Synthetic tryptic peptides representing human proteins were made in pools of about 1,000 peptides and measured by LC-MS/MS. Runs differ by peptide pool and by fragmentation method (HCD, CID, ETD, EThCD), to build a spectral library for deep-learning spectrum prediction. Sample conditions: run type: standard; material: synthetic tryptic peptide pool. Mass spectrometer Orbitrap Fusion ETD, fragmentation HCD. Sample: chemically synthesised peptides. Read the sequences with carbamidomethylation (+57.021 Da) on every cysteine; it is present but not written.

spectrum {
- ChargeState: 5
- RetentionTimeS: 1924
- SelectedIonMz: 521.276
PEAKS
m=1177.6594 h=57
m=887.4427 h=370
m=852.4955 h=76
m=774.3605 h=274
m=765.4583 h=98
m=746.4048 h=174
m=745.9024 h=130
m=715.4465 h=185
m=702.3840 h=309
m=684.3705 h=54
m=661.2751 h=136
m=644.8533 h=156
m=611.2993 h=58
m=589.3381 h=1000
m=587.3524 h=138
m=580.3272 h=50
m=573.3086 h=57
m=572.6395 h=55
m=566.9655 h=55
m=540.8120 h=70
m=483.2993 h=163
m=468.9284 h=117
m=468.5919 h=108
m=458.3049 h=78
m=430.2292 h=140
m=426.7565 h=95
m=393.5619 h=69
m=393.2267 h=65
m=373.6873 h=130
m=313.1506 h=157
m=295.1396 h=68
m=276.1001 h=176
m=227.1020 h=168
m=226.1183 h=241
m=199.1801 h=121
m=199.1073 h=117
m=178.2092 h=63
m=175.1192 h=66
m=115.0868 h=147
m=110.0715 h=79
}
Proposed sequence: LISHCYIPQSPEPDLHKEALVR - 99%
PTMs: only the fixed ones
Molecular formula: C116H184N32O34S
Calculated mass: 2601.3373 Da
Share of listed intensity explained: 82%
Bonds covered: 13 of 21
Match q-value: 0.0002
Measured neutral mass: 2601.344 Da
Order taken from the database: L1-C5, P8-Q9, P11-E12, A19-V21
Labelled peaks: 110.0715 (H immonium) | 175.1192 (y1+) | 199.1073 (internal-PE-CO) | 199.1801 (a2+) | 226.1183 (internal-PQ) | 227.1020 (internal-PE) | 295.1396 (internal-PQS-H2O) | 313.1506 (internal-PQS) | 393.2267 (y10+++) | 393.5619 (y10+++ M+1) | 426.7565 (y7++) | 458.3049 (y4+) | 468.5919 (y12+++) | 468.9284 (y12+++ M+1) | 483.2993 (y8++) | 540.8120 (y9++) | 572.6395 (y15+++) | 580.3272 (y10-H2O++) | 587.3524 (y5+) | 589.3381 (y10++) | 611.2993 (b5+) | 644.8533 (y11-H2O++) | 702.3840 (y12++) | 715.4465 (y6+) | 745.9024 (y13++) | 746.4048 (y13++ M+1) | 774.3605 (b6+) | 852.4955 (y7+) | 887.4427 (b7+) | 1177.6594 (y10+)